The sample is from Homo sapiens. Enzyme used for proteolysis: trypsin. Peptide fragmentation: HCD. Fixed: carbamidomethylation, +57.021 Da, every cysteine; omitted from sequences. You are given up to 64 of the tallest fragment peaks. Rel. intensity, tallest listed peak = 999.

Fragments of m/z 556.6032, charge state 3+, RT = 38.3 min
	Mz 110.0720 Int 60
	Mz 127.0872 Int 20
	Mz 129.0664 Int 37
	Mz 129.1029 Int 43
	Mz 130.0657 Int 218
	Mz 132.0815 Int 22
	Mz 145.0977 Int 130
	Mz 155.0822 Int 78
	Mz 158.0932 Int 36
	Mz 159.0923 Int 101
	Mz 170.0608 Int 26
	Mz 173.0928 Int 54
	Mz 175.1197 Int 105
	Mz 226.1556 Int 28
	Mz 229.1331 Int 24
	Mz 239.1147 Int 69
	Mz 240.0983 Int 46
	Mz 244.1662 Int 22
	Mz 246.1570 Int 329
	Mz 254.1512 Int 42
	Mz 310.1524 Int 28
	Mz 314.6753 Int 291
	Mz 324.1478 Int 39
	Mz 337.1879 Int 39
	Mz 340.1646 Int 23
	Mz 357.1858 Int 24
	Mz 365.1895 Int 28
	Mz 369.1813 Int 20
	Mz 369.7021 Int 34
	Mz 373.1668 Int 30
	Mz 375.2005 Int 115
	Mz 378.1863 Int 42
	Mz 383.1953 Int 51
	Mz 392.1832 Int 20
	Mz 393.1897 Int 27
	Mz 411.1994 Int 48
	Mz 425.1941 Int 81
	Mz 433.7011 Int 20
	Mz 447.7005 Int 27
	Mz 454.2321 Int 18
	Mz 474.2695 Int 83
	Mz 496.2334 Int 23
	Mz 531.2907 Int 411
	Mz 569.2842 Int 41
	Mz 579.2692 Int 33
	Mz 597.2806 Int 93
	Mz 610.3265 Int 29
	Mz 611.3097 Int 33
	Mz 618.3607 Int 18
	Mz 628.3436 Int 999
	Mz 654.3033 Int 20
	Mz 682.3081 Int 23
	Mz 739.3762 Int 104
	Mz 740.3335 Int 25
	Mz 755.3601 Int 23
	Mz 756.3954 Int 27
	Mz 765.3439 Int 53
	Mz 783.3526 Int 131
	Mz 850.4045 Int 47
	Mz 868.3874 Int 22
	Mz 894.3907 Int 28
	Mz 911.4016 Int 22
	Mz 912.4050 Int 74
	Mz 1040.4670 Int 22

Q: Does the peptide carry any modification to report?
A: None to report.

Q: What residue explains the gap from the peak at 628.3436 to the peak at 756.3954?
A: The peaks are 128.0518 apart, matching glutamine (Q) with residue mass 128.0586.

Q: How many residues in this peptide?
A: 14 residues in total.

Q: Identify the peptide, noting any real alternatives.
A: TATHWWEQPGVEAR [0.99]

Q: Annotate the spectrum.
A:
175.12,y1
246.16,y2
375.20,y3
474.27,y4
531.29,y5
628.34,y6
314.68,y6²⁺
756.40,y7
173.09,b2
411.20,b4
597.28,b5
392.18,b6²⁺
912.41,b7
1040.47,b8
158.09,y1-NH3
229.13,y2-NH3
357.19,y3-H2O
739.38,y7-NH3
369.70,y7-H2O²⁺
155.08,b2-H2O
393.19,b4-H2O
579.27,b5-H2O
765.34,b6-H2O
894.39,b7-H2O
447.70,b7-H2O²⁺
145.10,a2
569.28,a5
239.11,internal TH
254.15,internal PGV
310.15,internal ATH
324.15,internal HW
373.17,internal WW
383.20,internal PGVE
425.19,internal THW
454.23,internal PGVEA
496.23,internal ATHW
110.07,imm. H
159.09,imm. W

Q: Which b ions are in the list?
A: b2, b4, b5, b6, b7 and b8.